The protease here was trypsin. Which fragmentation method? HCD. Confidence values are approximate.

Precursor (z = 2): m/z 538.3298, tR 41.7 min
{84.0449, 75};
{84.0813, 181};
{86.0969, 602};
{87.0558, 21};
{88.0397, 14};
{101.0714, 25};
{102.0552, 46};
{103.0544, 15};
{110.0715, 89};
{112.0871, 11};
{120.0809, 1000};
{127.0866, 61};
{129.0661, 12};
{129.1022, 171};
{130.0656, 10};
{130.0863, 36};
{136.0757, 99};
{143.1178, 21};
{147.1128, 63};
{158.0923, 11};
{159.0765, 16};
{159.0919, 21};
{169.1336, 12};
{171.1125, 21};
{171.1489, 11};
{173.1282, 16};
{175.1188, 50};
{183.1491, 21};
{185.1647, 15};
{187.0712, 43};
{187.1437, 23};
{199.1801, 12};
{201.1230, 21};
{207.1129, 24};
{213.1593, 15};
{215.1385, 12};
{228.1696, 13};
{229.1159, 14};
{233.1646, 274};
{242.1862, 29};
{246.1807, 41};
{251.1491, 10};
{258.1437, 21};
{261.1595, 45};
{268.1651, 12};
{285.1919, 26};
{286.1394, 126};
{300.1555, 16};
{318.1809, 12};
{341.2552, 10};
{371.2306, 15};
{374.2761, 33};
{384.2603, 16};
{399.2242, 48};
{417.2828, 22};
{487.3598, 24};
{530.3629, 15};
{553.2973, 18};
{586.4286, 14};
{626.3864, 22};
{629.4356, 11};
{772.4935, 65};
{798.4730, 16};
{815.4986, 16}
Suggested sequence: FLGEVLK[Carbamyl]VK (65%); alternatively something else (35%)
Neutral mass: 1074.645 Da
Interpreted peaks:
* 120.08 = immonium F
* 86.10 = immonium L/I
* 233.16 = a(2)
* 84.08 = immonium K-NH3
* 129.10 = y(1)-H2O
* 286.14 = GEV internal
* 84.04 = immonium E-H2O
* 147.11 = y(1)
* 399.22 = LGEV internal
* 102.06 = immonium E
* 261.16 = b(2)
* 187.07 = GE internal
* 246.18 = y(2)
* 130.09 = y(1)-NH3
* 285.19 = LK[Carbamyl] internal
* 417.28 = y(3)
* 171.11 = LG internal
* 143.12 = LG-CO internal
* 201.12 = EV-CO internal
* 159.08 = GE-CO internal
* 384.26 = VLK[Carbamyl] internal
* 815.50 = y(7)
* 798.47 = y(7)-NH3
* 300.16 = LGE internal
* 213.16 = VL internal
* 530.36 = y(4)
* 185.16 = VL-CO internal
* 371.23 = y(6)-NH3²⁺
* 229.12 = EV internal
* 228.17 = y(2)-H2O
* 318.18 = b(3)
* 629.44 = y(5)